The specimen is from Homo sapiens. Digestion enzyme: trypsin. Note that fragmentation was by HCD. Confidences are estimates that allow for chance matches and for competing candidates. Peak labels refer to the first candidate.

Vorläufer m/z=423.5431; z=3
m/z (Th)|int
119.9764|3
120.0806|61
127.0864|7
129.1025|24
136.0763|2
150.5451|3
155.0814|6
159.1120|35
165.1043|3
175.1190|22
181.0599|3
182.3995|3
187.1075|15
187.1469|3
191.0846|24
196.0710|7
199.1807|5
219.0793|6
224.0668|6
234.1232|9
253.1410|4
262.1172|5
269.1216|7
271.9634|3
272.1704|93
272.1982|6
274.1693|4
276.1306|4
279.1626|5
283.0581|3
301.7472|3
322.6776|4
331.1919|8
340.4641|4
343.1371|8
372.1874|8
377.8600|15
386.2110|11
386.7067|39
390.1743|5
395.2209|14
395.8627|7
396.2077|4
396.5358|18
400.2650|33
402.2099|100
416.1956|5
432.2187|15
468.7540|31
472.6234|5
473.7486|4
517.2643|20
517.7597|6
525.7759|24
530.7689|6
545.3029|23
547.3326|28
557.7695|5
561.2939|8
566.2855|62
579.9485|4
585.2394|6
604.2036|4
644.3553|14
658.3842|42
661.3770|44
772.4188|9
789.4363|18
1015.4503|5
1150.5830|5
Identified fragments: {"prec-CH4SO^3": 402.2099, "y2": 272.1704, "immonium F": 120.0806, "y5": 661.3770, "y6-NH3^2": 386.7067, "y3": 400.2650, "y7^2": 468.7540, "y4": 547.3326, "y8^2": 525.7759, "a2": 191.0846, "y1": 175.1190, "y8-NH3^2": 517.2643, "y6": 789.4363, "y5-NH3": 644.3553, "y6^2": 395.2209, "internal NF-CO": 234.1232, "y9^2": 561.2939, "y5^2": 331.1919, "b3-CH4SO": 269.1216, "b2-CH4SO": 155.0814, "b2": 219.0793, "internal NF": 262.1172, "internal NFQ": 390.1743, "y5-NH3^2": 322.6776, "y4^2": 274.1693}
Best candidate: M[+15.9949]ANFQNFKPR (99%)
PTMs: oxidation on M1
Calculated mass: 1267.6132 Da
Precursor mass error: -4.5 ppm
Matched intensity: 60%
Protein: Hypoxia-inducible factor 1-alpha inhibitor (HIF1AN, Q9NWT6)
Position in protein: 108-117